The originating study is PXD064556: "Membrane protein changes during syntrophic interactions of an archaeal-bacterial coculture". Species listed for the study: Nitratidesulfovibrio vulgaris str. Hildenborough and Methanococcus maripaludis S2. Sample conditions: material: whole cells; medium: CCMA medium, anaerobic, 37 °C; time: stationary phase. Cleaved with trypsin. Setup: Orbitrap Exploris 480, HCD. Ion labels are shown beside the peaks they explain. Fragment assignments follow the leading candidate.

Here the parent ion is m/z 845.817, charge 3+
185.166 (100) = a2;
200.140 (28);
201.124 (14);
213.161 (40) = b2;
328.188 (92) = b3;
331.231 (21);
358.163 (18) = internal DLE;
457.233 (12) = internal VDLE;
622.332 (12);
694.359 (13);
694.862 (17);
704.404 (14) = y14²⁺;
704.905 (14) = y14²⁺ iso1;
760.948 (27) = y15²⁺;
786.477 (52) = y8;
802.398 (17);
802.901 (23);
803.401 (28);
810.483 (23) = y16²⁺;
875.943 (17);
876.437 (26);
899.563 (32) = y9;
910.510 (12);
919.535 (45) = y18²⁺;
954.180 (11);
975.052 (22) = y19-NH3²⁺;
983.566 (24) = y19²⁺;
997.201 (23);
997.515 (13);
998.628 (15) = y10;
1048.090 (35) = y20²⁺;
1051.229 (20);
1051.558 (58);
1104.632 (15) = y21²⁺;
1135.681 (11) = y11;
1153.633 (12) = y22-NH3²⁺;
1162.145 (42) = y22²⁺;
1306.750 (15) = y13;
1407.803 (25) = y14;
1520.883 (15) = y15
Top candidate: IVDLEQFAVITGNHVLPTASVALK (confident, 99%)
PTMs: none
Calculated mass: 2534.4108 Da
Explained intensity: 66%
Backbone bonds with an ion: 13 of 23
Taxon: Methanococcus maripaludis
Observed mass: 2534.429 Da
Order not fixed by the main ion series: I1-V2, F7-A8, G12-N13, P17-K24